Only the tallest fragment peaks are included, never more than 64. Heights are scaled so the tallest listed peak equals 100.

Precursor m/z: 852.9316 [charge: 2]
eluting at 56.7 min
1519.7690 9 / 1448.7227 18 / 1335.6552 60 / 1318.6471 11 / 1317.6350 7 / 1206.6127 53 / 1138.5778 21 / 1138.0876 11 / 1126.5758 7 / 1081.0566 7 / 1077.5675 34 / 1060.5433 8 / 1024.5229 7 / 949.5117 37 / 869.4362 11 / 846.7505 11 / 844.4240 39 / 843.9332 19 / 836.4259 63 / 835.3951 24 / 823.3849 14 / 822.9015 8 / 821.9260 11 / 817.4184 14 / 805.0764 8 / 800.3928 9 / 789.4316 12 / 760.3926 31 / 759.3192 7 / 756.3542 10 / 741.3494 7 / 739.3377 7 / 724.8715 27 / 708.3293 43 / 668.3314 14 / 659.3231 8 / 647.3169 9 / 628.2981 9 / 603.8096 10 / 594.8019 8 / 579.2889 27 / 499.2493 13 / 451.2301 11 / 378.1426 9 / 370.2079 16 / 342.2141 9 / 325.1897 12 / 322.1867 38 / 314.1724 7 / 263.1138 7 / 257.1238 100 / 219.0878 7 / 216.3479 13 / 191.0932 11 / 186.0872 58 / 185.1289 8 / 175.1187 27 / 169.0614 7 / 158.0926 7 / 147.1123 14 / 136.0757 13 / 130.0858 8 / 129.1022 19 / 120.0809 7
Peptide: ANALEEQLKEQEFR (firm, 99%)
Calculated mass: 1703.8479 Da
Bonds covered: 13 of 13
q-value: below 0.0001
From protein: Rab11 family-interacting protein 3 (Rab11fip3, Q8CHD8)
Residues: 792-805
Measured neutral mass: 1703.849 Da
Order not fixed by the main ion series: none
Ion assignments: 120.0809: imm. F, 158.0926: a2, 169.0614: b2-NH3, 175.1187: y1, 185.1289: internal AL, 186.0872: b2, 257.1238: b3, 314.1724: internal ALE, 322.1867: y2, 342.2141: a4, 370.2079: b4, 451.2301: y3, 499.2493: b5, 579.2889: y4, 594.8019: y9-H2O^2, 603.8096: y9^2, 628.2981: b6, 659.3231: y10-H2O^2, 668.3314: y10^2, 708.3293: y5, 724.8715: y11^2, 756.3542: b7, 760.3926: y12^2, 817.4184: y13^2, 836.4259: y6, 843.9332: precursor-H2O^2, 844.4240: precursor-NH3^2, 869.4362: b8, 949.5117: y7, 1060.5433: y8-NH3, 1077.5675: y8, 1126.5758: b10, 1206.6127: y9, 1317.6350: y10-H2O, 1318.6471: y10-H2O isotope, 1335.6552: y10, 1519.7690: y12

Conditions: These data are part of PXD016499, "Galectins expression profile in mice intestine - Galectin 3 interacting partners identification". Organism: Mus musculus. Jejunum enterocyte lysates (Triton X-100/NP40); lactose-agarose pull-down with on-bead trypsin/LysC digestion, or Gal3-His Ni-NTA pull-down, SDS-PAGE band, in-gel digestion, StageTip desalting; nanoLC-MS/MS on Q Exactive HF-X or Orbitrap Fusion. Conditions of this sample: strain: C57BL/6; material: jejunum enterocytes. The protease here was trypsin. Ion dissociation was performed by HCD.